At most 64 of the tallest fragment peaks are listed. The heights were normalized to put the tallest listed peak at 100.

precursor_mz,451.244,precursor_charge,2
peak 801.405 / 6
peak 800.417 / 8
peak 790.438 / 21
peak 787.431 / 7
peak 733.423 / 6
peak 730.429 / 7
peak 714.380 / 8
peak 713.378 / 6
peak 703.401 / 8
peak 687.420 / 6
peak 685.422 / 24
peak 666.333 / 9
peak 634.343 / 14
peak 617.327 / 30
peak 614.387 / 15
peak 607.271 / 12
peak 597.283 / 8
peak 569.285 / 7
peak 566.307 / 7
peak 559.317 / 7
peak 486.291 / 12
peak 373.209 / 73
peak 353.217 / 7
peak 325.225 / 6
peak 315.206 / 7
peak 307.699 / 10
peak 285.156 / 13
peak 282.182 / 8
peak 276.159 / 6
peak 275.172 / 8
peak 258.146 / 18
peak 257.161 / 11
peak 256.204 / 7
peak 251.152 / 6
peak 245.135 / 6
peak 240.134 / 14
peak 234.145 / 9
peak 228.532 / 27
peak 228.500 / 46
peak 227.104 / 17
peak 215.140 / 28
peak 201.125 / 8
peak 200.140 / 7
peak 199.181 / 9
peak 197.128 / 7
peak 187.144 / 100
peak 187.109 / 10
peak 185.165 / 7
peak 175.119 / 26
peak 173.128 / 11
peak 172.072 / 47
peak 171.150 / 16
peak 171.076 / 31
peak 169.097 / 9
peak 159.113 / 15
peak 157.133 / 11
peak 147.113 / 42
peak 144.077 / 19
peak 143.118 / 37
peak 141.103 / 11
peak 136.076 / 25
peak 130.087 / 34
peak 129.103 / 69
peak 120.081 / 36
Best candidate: [Carbamidomethyl]-GGIMLPEK, 90%
Modifications: carbamidomethylation on the N-terminus; Elemental formula: C39H68N10O12S; Calculated mass: 900.4739 Da; Intensity explained: 34%; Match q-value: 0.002; Taxon: Homo sapiens; Residues the ladder does not order: none
Matched peaks: 129.10 -> y1-H2O, 130.09 -> y1-NH3, 144.08 -> a2, 147.11 -> y1, 172.07 -> b2, 257.16 -> a3, 258.15 -> y2-H2O, 276.16 -> y2, 285.16 -> b3, 373.21 -> y3, 486.29 -> y4, 617.33 -> y5, 713.38 -> y6-NH3, 730.43 -> y6, 787.43 -> y7

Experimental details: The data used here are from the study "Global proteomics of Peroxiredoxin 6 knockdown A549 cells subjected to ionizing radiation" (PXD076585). Origin (species): Homo sapiens. Sample details: strain: A549; material: cells. The proteins had been digested by trypsin. Run on Orbitrap Exploris 480, fragmented with HCD.